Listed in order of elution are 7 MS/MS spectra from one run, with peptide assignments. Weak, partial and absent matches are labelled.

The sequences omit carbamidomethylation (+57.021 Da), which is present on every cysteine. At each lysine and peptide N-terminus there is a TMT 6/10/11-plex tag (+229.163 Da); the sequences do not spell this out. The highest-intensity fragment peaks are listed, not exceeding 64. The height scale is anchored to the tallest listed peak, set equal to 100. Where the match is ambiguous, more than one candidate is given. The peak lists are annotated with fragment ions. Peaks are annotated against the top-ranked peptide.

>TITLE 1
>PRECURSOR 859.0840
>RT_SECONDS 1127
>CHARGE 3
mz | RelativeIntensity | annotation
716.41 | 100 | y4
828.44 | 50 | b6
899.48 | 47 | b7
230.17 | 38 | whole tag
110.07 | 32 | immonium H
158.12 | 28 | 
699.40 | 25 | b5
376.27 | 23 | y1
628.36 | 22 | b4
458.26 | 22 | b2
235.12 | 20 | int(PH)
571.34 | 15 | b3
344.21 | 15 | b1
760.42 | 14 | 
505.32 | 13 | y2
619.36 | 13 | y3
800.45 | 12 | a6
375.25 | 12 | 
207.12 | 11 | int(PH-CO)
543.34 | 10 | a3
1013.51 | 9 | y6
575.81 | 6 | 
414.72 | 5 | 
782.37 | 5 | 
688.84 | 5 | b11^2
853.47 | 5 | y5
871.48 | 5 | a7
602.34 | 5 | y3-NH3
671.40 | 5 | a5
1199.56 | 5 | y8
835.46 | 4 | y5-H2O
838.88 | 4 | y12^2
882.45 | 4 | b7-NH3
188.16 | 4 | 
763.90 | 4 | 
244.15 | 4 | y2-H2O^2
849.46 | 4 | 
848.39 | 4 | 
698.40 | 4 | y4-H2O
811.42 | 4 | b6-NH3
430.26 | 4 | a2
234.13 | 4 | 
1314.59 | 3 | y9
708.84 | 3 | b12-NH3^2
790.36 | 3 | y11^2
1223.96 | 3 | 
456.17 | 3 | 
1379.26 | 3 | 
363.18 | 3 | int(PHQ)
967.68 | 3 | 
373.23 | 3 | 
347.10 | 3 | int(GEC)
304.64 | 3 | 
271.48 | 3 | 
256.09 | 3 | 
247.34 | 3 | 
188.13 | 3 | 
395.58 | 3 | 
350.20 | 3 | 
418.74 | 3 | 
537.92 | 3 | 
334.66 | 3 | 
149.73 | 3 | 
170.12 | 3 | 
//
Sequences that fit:
* NNLGAEAPHQN[Deamidated]GECHPNEK | 99%

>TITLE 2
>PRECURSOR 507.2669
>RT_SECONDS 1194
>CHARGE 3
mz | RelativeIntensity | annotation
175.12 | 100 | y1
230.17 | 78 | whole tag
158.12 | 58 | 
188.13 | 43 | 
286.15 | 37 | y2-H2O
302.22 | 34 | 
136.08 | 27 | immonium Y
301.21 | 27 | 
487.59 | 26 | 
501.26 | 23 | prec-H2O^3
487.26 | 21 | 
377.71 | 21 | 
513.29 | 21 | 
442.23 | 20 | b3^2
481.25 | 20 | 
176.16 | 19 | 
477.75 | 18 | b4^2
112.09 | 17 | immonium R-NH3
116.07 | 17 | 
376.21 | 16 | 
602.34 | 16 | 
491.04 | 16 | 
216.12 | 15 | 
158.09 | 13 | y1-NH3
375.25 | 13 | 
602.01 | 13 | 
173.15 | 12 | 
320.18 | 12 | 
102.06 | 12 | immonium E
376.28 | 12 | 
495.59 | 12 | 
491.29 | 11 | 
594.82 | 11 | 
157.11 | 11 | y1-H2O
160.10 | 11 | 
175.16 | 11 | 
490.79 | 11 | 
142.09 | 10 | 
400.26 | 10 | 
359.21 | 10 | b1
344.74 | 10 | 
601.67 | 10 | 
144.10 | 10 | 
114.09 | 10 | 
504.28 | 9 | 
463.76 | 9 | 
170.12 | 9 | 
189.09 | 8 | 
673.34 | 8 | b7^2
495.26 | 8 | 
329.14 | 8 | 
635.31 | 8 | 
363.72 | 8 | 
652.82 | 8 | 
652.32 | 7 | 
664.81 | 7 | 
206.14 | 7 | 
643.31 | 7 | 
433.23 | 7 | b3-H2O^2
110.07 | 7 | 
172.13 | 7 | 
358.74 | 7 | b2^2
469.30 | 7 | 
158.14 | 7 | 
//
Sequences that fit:
* EKEAVYER and a calcium ion in place of two protons (+37.947 Da), position not fixed by the fragments | 90%

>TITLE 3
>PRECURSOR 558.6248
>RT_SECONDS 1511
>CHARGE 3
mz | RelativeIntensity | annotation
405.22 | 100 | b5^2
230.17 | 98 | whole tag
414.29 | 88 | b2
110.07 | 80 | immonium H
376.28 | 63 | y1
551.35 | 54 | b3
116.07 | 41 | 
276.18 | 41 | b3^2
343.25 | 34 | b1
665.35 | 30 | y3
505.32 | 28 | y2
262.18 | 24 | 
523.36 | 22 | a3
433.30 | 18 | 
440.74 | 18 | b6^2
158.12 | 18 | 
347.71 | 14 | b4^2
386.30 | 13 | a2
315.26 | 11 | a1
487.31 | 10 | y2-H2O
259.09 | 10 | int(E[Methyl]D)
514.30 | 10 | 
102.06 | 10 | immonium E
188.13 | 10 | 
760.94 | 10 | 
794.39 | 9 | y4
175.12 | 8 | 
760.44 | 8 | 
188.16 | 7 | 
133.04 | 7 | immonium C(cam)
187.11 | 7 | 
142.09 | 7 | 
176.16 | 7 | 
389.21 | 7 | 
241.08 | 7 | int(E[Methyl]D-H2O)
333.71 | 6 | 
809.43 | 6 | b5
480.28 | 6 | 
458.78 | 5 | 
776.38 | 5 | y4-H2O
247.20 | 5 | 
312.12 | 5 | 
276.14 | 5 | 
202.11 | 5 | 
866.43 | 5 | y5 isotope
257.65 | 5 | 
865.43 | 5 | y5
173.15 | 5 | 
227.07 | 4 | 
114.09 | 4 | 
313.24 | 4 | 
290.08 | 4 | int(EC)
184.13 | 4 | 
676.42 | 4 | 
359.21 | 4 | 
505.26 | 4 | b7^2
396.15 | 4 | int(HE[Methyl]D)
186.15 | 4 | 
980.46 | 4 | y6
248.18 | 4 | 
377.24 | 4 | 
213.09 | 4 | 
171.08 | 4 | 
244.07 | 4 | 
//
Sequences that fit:
* LAHE[Methyl]DAECEK | 90%

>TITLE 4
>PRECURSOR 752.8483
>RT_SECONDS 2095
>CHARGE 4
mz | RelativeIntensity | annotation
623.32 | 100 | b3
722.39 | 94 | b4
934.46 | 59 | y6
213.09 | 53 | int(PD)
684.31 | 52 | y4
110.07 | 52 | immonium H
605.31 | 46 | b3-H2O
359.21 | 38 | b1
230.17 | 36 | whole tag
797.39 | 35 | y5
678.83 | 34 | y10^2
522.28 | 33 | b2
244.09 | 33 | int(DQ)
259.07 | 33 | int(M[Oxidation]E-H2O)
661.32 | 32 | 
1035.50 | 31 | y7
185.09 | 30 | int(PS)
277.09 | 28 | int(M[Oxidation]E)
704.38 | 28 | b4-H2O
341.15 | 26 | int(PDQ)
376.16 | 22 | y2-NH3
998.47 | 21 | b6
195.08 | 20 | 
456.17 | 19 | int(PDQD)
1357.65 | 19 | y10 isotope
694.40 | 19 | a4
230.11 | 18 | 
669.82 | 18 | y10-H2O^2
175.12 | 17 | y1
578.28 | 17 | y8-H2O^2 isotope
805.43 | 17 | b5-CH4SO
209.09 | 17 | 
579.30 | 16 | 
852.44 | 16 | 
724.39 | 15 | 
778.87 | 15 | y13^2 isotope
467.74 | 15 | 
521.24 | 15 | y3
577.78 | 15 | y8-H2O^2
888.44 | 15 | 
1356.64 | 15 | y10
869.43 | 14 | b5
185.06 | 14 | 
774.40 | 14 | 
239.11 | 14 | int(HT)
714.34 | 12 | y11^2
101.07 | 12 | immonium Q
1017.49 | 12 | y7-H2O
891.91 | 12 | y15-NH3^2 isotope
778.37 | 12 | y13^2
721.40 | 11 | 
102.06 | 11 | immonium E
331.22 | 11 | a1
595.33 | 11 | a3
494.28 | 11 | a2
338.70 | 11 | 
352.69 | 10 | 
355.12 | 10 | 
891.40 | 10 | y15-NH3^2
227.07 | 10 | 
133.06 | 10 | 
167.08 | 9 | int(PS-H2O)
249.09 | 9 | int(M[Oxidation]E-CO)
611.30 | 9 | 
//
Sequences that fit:
* EYTVM[Oxidation]EPDQDGAAPSHTHIYQW[Dioxidation]R | 90%

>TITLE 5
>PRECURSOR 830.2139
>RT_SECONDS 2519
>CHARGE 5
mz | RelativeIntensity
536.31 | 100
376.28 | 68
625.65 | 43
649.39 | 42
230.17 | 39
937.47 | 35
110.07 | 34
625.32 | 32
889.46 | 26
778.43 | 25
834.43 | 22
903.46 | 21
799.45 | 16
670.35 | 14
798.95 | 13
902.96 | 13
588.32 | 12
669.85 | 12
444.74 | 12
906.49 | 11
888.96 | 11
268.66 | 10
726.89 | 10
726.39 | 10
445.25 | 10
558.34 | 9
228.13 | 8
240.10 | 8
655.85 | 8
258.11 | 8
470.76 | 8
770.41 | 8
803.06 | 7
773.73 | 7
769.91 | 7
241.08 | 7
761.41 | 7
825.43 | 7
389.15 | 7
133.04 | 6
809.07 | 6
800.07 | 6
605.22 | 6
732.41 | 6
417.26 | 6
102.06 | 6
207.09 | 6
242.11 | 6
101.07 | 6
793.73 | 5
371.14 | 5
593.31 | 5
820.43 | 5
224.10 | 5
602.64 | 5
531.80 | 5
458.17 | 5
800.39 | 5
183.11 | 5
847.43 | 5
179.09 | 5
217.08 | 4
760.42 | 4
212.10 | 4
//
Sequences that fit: not identified

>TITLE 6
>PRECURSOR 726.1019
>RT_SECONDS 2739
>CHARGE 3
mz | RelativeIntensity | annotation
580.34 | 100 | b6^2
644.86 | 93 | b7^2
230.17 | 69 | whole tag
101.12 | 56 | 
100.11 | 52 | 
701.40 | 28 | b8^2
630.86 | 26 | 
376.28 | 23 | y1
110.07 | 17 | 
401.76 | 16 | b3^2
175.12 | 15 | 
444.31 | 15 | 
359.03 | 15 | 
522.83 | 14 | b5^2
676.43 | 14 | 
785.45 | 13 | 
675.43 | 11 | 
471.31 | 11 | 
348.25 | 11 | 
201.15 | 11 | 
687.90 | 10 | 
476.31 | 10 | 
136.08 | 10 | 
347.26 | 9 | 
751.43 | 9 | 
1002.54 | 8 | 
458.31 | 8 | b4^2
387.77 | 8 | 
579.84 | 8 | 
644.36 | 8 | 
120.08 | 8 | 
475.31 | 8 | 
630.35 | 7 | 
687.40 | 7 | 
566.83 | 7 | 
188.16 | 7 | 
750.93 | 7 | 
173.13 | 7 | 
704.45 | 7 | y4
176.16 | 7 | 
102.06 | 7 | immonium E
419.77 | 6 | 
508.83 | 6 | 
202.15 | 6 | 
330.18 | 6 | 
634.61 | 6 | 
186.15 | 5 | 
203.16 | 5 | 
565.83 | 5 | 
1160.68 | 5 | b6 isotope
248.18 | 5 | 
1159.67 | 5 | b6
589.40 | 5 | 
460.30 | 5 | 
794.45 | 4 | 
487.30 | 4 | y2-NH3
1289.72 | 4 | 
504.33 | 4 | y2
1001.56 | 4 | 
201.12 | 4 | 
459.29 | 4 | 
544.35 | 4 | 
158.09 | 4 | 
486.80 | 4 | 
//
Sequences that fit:
* SKQLEDELASLQK | 75%

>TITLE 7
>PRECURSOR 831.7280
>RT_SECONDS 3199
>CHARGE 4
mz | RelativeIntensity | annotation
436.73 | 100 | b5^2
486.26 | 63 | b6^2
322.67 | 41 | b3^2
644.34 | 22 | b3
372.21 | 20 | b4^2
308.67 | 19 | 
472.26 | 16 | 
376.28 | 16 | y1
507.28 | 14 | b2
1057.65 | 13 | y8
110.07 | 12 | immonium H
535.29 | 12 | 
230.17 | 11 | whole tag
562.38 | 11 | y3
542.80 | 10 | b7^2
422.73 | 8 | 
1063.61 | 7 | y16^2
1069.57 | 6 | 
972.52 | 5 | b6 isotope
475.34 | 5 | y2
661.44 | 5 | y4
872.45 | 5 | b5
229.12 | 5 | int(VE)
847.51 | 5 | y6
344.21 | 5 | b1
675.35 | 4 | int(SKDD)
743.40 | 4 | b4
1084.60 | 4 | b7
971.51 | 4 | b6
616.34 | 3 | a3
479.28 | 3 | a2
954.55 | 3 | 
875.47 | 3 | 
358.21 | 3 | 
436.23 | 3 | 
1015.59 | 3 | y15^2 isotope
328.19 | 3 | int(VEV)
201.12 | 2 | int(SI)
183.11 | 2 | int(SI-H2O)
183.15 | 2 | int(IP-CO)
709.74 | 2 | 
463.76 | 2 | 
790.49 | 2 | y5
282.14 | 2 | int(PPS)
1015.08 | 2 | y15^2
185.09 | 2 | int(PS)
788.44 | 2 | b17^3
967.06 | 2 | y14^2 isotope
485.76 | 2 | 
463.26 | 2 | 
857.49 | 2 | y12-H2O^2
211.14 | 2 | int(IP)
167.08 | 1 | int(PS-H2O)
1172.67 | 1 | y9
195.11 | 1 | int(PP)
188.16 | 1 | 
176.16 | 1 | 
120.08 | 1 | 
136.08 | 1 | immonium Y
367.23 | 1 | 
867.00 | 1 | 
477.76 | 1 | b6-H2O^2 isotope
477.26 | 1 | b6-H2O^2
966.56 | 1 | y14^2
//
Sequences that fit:
* NYHVEVLIPPSISKDDPLGEVSVK picked at isotope +1 | 99%

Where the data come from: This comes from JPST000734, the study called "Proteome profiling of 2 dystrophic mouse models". The sample was taken from Mus musculus. Sample conditions: strain: C57BL/6 background; material: tibialis anterior muscle; health: mixed: healthy and Duchenne muscular dystrophy models; multiplexed genotypes: wild type, mdx, mdx52 (3 mice each); fraction: IEF fraction 68. Enzyme: trypsin. For these measurements the instrument was Q Exactive and fragmentation was done by HCD.